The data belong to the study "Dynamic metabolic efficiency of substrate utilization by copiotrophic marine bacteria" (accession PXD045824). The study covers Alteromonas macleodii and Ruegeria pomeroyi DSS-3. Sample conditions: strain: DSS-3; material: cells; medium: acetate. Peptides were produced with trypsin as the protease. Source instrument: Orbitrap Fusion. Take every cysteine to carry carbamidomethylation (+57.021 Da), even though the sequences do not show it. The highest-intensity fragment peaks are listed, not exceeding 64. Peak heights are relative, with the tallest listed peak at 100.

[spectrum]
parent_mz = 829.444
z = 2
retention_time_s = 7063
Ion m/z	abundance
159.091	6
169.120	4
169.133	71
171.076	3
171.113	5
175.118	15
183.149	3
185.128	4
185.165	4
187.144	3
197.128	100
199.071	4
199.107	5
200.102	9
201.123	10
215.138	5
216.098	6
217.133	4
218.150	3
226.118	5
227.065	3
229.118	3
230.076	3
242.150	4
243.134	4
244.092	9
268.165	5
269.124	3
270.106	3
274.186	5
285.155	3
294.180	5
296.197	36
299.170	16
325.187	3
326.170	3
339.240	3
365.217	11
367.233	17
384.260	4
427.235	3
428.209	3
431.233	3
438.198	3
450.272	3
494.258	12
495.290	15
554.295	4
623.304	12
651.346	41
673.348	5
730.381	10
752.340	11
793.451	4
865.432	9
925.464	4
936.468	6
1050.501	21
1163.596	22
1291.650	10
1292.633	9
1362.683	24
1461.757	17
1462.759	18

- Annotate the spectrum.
  218.150: y(2), 365.217: y(3), 494.258: y(4), 623.304: y(5), 752.340: y(6), 865.432: y(7), 936.468: y(8), 1050.501: y(9), 1163.596: y(10), 1291.650: y(11), 1362.683: y(12), 1461.757: y(13), 197.128: b(2), 296.197: b(3), 367.233: b(4), 495.290: b(5), 793.451: b(8), 201.123: y(2)-NH3, 169.133: a(2), 339.240: a(4), 171.113: int(VA), 185.128: int(AL), 200.102: int(AQ), 215.138: int(LE-CO), 242.150: int(QI), 243.134: int(LE), 299.170: int(VAQ), 1462.759: y(13) isotope

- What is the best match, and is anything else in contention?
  {"PVVAQINALEEEFAK": "99%"}

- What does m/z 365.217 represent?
  m/z 365.217 is assigned as y(3), that is, the last 3 residues (FAK), charge 1+.

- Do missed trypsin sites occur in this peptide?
  It has none.

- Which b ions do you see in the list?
  b2, b3, b4, b5 and b8.